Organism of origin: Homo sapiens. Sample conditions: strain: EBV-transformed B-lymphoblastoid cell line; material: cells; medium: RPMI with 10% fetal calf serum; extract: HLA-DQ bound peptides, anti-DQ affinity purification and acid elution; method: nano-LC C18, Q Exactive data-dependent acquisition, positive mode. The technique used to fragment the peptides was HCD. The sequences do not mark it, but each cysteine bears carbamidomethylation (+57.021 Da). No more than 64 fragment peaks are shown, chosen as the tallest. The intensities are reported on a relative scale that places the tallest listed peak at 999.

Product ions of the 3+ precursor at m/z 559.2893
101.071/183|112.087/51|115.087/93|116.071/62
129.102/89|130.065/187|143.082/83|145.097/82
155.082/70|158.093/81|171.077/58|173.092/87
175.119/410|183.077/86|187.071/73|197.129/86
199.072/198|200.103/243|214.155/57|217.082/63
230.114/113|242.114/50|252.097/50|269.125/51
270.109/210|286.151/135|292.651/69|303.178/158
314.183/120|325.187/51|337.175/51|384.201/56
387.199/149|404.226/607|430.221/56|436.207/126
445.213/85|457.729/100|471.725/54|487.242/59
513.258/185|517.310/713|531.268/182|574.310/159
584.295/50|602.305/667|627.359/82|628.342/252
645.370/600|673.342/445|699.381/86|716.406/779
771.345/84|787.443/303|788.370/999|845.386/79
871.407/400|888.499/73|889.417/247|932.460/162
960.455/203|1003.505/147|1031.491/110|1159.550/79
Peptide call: RSWTAADTAAQITQR
Confidence: 0.99
Modifications: none
Formula: C70H114N24O24
Precursor error: +1.4 ppm
Share of listed intensity explained: 87%
Precursor neutral mass: 1674.846 Da
Order taken from the database: R1-W3
Peak annotations:
101.071/183 imm. Q|112.087/51 imm. R-NH3|115.087/93 int. AA-CO|116.071/62 n/a
129.102/89 n/a|130.065/187 n/a|143.082/83 int. AA|145.097/82 int. TA-CO
155.082/70 int. TA-H2O|158.093/81 y1-NH3|171.077/58 n/a|173.092/87 int. TA
175.119/410 y1|183.077/86 n/a|187.071/73 int. AD|197.129/86 n/a
199.072/198 int. DT-H2O|200.103/243 int. AQ|214.155/57 n/a|217.082/63 int. DT
230.114/113 int. TQ|242.114/50 n/a|252.097/50 n/a|269.125/51 n/a
270.109/210 n/a|286.151/135 y2-NH3|292.651/69 b5-H2O++|303.178/158 y2
314.183/120 y5-H2O++|325.187/51 n/a|337.175/51 b6++|384.201/56 n/a
387.199/149 y3-NH3|404.226/607 y3|430.221/56 b3|436.207/126 b8-H2O++
445.213/85 b8++|457.729/100 n/a|471.725/54 b9-H2O++|487.242/59 n/a
513.258/185 b4-H2O|517.310/713 y4|531.268/182 b4|574.310/159 a5
584.295/50 b5-H2O|602.305/667 b5|627.359/82 y5-H2O|628.342/252 y5-NH3
645.370/600 y5|673.342/445 b6|699.381/86 y6-NH3|716.406/779 y6
771.345/84 b7-NH3|787.443/303 y7|788.370/999 b7|845.386/79 n/a
871.407/400 b8-H2O|888.499/73 y8|889.417/247 b8|932.460/162 a9
960.455/203 b9|1003.505/147 n/a|1031.491/110 b10|1159.550/79 b11